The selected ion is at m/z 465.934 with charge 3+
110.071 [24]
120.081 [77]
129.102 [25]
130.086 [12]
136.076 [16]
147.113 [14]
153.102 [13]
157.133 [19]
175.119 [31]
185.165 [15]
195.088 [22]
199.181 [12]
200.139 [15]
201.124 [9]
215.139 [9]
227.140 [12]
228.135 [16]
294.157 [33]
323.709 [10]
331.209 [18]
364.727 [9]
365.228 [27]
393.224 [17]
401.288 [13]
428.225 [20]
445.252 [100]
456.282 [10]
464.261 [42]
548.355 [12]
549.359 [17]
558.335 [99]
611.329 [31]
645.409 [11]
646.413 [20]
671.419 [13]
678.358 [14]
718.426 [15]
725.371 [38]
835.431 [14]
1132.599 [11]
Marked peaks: [(175.119, "y1 +R"), (331.209, "y3 +VG"), (445.252, "y4 +N"), (558.335, "y5 +L"), (671.419, "y6 +I"), (195.088, "b2 +GH"), (294.157, "b3 +V"), (393.224, "b4 +V"), (464.261, "b5 +A"), (611.329, "b6 +F"), (725.371, "b7 +N"), (428.225, "y4-NH3"), (365.228, "a4"), (200.139, "int(NI-CO)"), (228.135, "int(NI)"), (110.071, "imm(H)"), (120.081, "imm(F)")]
Proposed peptide: GHVVAFNILNVGR [near certain]
Matched intensity: 67%
Cleavages seen: 10 of 12
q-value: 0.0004

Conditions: Protein digestion was performed with trypsin. Mass spectrometer Orbitrap Exploris 480, fragmentation HCD.